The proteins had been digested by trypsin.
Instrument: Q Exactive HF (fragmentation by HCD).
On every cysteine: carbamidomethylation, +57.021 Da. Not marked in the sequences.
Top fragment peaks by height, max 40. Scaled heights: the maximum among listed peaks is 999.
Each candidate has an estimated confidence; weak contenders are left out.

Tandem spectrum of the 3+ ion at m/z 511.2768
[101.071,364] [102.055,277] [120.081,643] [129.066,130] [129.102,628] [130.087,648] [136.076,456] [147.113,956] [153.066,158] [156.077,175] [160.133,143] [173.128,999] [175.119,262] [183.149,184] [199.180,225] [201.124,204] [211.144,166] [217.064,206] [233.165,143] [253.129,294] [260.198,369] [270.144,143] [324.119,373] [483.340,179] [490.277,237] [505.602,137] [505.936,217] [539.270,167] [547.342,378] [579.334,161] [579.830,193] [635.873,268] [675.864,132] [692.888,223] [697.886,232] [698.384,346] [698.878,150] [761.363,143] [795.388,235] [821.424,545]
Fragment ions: 147.113 is y1 +K, 260.198 is y2 +I, 547.342 is y5 +SSI, 579.334 is y10^2, 635.873 is y11^2 +I, 692.888 is y12^2 +N, 129.102 is y1-H2O, 130.087 is y1-NH3, 505.602 is prec-NH3^3, 102.055 is imm. E, 505.936 is prec-NH3^3 13C, 579.830 is y10^2 13C
Candidate: M[Oxidation]NIRPEEVSSIIK
ID confidence: 99%
Theoretical neutral mass: 1530.8076 Da | Mass error: +0.6 ppm | Explained intensity: 37% | Cleavages seen: 6 of 12 | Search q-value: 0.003 | Residues the ladder does not order: R4-V8, S9-I11